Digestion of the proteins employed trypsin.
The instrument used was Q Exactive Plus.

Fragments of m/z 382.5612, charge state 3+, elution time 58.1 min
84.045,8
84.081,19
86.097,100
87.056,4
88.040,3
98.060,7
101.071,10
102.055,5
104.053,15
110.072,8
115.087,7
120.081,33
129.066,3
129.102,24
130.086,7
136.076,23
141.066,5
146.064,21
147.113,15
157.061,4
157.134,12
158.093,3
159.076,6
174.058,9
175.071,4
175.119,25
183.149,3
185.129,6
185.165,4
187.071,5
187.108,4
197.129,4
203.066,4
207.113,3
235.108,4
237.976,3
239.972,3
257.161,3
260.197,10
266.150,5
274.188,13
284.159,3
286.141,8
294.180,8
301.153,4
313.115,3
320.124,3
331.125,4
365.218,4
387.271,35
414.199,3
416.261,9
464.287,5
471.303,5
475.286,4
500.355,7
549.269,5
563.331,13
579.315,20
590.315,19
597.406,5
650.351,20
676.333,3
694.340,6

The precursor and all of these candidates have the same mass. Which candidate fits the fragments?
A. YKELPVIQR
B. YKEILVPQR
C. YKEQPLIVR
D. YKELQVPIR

C = YKEQPLIVR.

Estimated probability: 0.99
Peak assignments:
86.097	immonium L/I
387.271	y3
175.119	y1
136.076	immonium Y
84.081	immonium K-NH3
274.188	y2
101.071	immonium Q
84.045	immonium E-H2O
500.355	y4
102.055	immonium E
597.406	y5
549.269	b4
158.093	y1-NH3
257.161	y2-NH3